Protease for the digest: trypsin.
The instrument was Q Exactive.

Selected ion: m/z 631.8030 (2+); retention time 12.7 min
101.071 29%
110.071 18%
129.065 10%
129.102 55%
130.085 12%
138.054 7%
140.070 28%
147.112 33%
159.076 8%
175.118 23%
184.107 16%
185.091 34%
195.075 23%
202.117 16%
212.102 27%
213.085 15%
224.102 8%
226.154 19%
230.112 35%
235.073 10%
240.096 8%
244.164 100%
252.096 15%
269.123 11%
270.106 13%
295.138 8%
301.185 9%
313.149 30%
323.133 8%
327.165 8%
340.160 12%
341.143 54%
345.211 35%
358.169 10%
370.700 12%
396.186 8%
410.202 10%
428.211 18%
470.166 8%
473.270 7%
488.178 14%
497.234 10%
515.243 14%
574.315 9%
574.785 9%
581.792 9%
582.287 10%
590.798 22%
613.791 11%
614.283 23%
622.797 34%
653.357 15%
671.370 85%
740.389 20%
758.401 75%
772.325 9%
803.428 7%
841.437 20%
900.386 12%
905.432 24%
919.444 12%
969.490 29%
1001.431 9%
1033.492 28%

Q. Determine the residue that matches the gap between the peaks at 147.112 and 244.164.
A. gap=97.052; residue=proline (P); residue mass=97.053

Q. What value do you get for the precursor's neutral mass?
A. (m/z − 1.00728) × 2 = 1261.591 Da.

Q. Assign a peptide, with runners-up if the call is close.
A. QTGAM(ox)SPTQTPK (prob. 99%)

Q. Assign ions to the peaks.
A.
101.071 a1
129.065 internal GA
129.102 y1-H2O
130.085 y1-NH3
147.112 y1
159.076 internal TG
185.091 internal SP
202.117 a2
212.102 b2-H2O
213.085 b2-NH3
226.154 y2-H2O
230.112 b2
235.073 internal M(ox)S
244.164 y2
269.123 b3-H2O
270.106 b3-NH3
327.165 internal PTQ
340.160 b4-H2O
341.143 b4-NH3
345.211 y3
358.169 b4
370.700 y7-H2O++
428.211 internal PTQT
473.270 y4
488.178 b5-NH3
574.315 y5
622.797 precursor-H2O++
653.357 y6-H2O
671.370 y6
740.389 y7-H2O
758.401 y7
772.325 b8-H2O
841.437 y8-CH4SO
900.386 b9-H2O
905.432 y8
969.490 y10-CH4SO
1001.431 b10-H2O
1033.492 y10